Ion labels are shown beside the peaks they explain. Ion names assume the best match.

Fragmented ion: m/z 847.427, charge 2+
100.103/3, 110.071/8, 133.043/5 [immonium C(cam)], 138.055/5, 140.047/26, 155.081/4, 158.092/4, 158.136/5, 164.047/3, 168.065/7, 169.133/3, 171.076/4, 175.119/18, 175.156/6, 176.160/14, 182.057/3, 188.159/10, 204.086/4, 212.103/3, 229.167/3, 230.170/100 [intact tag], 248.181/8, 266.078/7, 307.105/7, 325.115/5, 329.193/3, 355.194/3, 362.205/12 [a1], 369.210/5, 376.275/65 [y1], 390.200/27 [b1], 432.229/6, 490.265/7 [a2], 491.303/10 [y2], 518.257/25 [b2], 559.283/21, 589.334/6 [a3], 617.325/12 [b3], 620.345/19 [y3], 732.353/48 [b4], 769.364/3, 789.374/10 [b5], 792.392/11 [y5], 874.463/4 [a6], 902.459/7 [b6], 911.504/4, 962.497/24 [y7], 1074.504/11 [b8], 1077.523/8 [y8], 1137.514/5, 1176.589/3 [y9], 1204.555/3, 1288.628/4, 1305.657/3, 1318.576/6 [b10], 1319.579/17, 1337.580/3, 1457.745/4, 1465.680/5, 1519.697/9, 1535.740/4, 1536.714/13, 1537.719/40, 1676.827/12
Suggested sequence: (tmt)-C(cam)QVDGLGDEDK(tmt) (0.99)
Mods: a TMT 6/10/11-plex tag on the N-terminus, carbamidomethylation on C1 and a TMT 6/10/11-plex tag on K11
Monoisotopic mass: 1692.8394 Da
Backbone bonds with an ion: 9 of 10
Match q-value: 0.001
Species: Nematostella vectensis
Precursor neutral mass: 1692.839 Da
Residues whose order the peaks leave open: G7-D8

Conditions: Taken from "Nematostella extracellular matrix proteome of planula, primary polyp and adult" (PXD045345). The sample was taken from Nematostella vectensis. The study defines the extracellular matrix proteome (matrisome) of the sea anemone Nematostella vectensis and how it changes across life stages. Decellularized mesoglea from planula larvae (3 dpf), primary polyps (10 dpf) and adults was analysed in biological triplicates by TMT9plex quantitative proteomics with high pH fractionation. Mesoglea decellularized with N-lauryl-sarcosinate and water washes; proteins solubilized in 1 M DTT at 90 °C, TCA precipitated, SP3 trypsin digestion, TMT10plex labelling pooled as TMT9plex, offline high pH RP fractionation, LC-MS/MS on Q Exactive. Sample conditions: material: decellularized mesoglea (extracellular matrix). enzyme=trypsin. MS instrument: Q Exactive.